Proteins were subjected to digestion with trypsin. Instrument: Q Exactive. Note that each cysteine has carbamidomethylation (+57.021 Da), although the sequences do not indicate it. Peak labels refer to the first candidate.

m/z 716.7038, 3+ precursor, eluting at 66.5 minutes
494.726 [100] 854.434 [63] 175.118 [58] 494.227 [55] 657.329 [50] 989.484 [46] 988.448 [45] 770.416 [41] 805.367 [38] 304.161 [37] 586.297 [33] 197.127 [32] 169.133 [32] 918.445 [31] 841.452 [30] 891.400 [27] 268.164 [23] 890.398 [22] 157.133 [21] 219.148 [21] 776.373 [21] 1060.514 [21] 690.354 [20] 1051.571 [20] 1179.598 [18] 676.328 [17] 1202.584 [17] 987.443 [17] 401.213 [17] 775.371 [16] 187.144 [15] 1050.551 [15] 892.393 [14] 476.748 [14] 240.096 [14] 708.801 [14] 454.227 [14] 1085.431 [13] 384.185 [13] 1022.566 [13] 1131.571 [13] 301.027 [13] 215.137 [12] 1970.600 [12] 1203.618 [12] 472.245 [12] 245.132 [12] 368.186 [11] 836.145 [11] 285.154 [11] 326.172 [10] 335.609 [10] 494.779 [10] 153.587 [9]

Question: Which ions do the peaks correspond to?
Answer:
175.12,y1
304.16,y2
326.17,internal PVE
384.19,y3-NH3
401.21,y3
454.23,internal PVEQ
472.25,y4
476.75,y9-NH3 2+
586.30,y5
657.33,y6
770.42,y7
841.45,y8
854.43,b8
1022.57,a10
1050.55,b10
1179.60,b11

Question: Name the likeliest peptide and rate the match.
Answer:
#1 DDVARPSLPVEQALANAPER [99%]

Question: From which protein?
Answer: Aspartyl/glutamyl-tRNA(Asn/Gln) amidotransferase subunit C (gatC, A0A0K2GFV1), residues 64 to 83.

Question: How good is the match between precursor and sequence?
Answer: Theoretical m/z 716.7063; mass error -3.5 ppm.

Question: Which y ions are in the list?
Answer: y1, y2, y3, y4, y5, y6, y7 and y8.

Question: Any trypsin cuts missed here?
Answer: None.